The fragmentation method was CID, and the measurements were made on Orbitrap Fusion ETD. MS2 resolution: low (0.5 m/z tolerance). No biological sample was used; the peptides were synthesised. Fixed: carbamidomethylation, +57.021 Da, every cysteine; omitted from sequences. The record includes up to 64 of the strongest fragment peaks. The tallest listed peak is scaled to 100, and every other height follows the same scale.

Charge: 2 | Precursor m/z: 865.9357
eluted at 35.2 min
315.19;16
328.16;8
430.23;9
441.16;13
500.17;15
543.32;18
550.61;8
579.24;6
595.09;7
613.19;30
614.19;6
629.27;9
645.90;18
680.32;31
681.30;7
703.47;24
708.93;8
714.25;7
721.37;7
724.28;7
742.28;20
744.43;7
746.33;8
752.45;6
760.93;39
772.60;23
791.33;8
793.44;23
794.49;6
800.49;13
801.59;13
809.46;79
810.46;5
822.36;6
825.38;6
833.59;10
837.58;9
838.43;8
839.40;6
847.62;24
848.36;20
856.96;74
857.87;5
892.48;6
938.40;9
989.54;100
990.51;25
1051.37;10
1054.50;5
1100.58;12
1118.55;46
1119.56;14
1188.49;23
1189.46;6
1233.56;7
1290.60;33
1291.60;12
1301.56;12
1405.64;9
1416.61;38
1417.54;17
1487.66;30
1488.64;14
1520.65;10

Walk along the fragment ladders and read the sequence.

The precursor at m/z 865.9357, charge 2+, has a neutral mass of 1729.857 Da.

y ladder, starting at 19.018 for water plus a proton, read from the C-terminus:
y? 315.19: +296.17 = a gap, not read here
y? 430.23: +115.04 = D
y? 543.32: +113.09 = L/I
y? 680.32: +137.00 = H
y? 793.44: +113.12 = L/I
y? 892.48: +99.04 = V
y? 989.54: +97.06 = P
y? 1118.55: +129.01 = E
y? 1233.56: +115.01 = D
y? 1290.60: +57.04 = G
y? 1405.64: +115.04 = D
y? 1520.65: +115.01 = D
Difference between MH+ and the last y ion: 210.21 = a gap consistent with L/I + P

b series (read from the N-terminus; start 1.007, a proton):
b? 441.16: +440.15 = a gap, not read here
b? 613.19: +172.03 = a gap consistent with A + T, or D + G
b? 742.28: +129.09 = E
b? 938.40: +196.12 = a gap consistent with P + V
b? 1051.37: +112.97 = L/I
b? 1188.49: +137.12 = H
b? 1301.56: +113.07 = L/I
b? 1416.61: +115.05 = D
b? 1487.66: +71.05 = A
The gap from the last b ion to the whole peptide (MH+, less water) is 225.19, which corresponds to a gap consistent with K/Q + P

These singly charged ions give only part of the sequence: [210.21]DDGDEPVLHLDA[225.19]. Each L may be isoleucine.

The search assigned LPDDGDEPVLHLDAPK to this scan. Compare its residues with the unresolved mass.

Gap 210.21 -> LP (210.137)
Gap 225.19 -> PK (225.148)
Calculated mass 1729.852 Da; observed 1729.857 Da.

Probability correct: 99%
Peaks accounted for: 315.19 y3+, 430.23 y4+, 441.16 b4+, 543.32 y5+, 613.19 b6+, 614.19 b6+ isotope, 645.90 y12++, 680.32 y6+, 681.30 y6+ isotope, 703.47 y13++, 708.93 b13++, 714.25 a7+, 724.28 b7-H2O+, 742.28 b7+, 744.43 b14++, 760.93 y14++, 793.44 y7+, 794.49 y7+ isotope, 800.49 y15-H2O++, 809.46 y15++, 822.36 b8-NH3+, 856.96 parent-H2O++, 892.48 y8+, 938.40 b9+, 989.54 y9+, 990.51 y9+ isotope, 1051.37 b10+, 1100.58 y10-H2O+, 1118.55 y10+, 1119.56 y10+ isotope, 1188.49 b11+, 1189.46 b11+ isotope, 1233.56 y11+, 1290.60 y12+, 1291.60 y12+ isotope, 1301.56 b12+, 1405.64 y13+, 1416.61 b13+, 1417.54 b13+ isotope, 1487.66 b14+, 1488.64 b14+ isotope, 1520.65 y14+